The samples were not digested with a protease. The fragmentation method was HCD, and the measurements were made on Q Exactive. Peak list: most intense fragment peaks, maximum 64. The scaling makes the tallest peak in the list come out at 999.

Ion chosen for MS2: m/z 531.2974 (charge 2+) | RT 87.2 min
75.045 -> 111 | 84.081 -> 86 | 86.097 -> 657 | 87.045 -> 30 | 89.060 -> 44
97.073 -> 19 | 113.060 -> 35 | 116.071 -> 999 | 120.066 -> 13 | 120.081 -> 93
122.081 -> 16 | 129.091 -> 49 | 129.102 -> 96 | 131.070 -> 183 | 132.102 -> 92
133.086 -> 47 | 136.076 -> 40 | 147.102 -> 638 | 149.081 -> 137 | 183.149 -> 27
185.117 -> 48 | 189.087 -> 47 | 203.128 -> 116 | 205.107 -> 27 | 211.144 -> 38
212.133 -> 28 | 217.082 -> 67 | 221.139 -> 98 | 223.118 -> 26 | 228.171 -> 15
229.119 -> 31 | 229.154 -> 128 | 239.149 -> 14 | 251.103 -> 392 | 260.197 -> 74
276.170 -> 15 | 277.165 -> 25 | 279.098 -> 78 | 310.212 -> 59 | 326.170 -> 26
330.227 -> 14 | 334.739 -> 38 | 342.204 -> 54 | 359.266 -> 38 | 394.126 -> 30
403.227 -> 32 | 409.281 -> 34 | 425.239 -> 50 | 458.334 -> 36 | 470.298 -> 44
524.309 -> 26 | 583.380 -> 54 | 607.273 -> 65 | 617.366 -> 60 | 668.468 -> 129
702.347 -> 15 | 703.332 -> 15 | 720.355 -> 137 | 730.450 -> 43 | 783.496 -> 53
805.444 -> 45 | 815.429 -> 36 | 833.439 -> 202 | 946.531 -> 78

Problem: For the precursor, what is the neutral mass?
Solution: Take the m/z, subtract 1.00728, multiply what remains by 2, and you get 1060.580 Da.

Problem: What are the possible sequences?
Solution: SEFKDLILP
ID confidence: 99%

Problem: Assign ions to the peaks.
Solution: 116.071 = y1 | 229.154 = y2 | 217.082 = b2 | 607.273 = b5 | 720.355 = b6 | 833.439 = b7 | 946.531 = b8 | 211.144 = y2-H2O | 702.347 = b6-H2O | 703.332 = b6-NH3 | 815.429 = b7-H2O | 189.087 = a2 | 805.444 = a7 | 229.119 = internal DL | 276.170 = internal FK | 342.204 = internal DLI | 470.298 = internal KDLI | 84.081 = imm. K-NH3 | 86.097 = imm. L/I | 120.081 = imm. F

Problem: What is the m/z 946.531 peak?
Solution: What appears at m/z 946.531 is b8, namely the first 8 residues (SEFKDLIL), charge 1+.

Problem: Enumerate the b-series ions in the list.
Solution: b2, b5, b6, b7 and b8.

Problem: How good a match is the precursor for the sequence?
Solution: m/z (calc) = 531.2975; error = -0.2 ppm.